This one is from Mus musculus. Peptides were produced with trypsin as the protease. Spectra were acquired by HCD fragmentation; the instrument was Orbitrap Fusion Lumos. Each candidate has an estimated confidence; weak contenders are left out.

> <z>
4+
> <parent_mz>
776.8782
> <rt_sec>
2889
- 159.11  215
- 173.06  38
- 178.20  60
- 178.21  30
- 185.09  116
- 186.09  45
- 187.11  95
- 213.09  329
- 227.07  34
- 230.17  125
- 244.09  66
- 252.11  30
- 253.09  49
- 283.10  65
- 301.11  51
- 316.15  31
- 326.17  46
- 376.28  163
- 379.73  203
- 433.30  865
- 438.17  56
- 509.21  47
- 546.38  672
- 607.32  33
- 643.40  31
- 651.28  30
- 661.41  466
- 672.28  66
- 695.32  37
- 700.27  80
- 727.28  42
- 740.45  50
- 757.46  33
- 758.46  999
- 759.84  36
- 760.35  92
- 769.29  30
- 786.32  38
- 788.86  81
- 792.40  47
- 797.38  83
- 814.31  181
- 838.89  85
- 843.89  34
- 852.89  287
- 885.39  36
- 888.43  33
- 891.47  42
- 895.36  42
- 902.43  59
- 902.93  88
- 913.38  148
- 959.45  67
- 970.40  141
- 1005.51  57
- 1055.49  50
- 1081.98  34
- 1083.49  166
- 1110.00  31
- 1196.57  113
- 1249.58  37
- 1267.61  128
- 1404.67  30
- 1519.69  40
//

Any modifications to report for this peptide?
Yes (carbamidomethylation on C5 and a TMT 6/10/11-plex tag on K27).

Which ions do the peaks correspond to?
[(376.28, "y1 +K[TMT6plex]"), (433.30, "y2 +G"), (546.38, "y3 +L"), (661.41, "y4 +D"), (758.46, "y5 +P"), (379.73, "y5^2+"), (187.11, "b2 +SV"), (316.15, "b3 +E"), (700.27, "b6 +SC[Carbamidomethyl]H"), (814.31, "b7 +N"), (913.38, "b8 +V"), (970.40, "b9 +G"), (1083.49, "b10 +L"), (1196.57, "b11 +L"), (1267.61, "b12 +A"), (1404.67, "b13 +H"), (1519.69, "b14 +D"), (760.35, "b14^2+"), (788.86, "b15^2+ +G"), (852.89, "b16^2+ +Q"), (902.43, "b17^2+ +V"), (959.45, "b18^2+ +N"), (1110.00, "b21^2+ +EDG"), (643.40, "y4-H2O"), (740.45, "y5-H2O"), (843.89, "b16-H2O^2+"), (159.11, "a2"), (672.28, "a6"), (786.32, "a7"), (885.39, "a8"), (1055.49, "a10"), (173.06, "int DG"), (185.09, "int PD-CO"), (186.09, "int GQ"), (213.09, "int PD"), (244.09, "int NE"), (252.11, "int HN"), (253.09, "int HD"), (301.11, "int DGQ"), (326.17, "int PDL"), (438.17, "int HDGQ"), (230.17, "cleaved tag"), (902.93, "b17^2+ 13C")]

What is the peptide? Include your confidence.
SVESC[Carbamidomethyl]HNVGLLAHDGQVNEDGQPDLGK[TMT6plex]
Confidence: very strong

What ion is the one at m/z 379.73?
The m/z 379.73 peak is y5^2+, meaning the last 5 residues (PDLGK), charge 2+.

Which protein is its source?
Cytochrome c oxidase assembly factor 7 (Coa7, Q921H9), residues 107 to 133.

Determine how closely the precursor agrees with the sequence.
The error is +0.2 ppm, given a calculated m/z of 776.8781.

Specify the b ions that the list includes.
b2, b3, b6, b7, b8, b9, b10, b11, b12, b13, b14, b15, b16, b17, b18 and b21.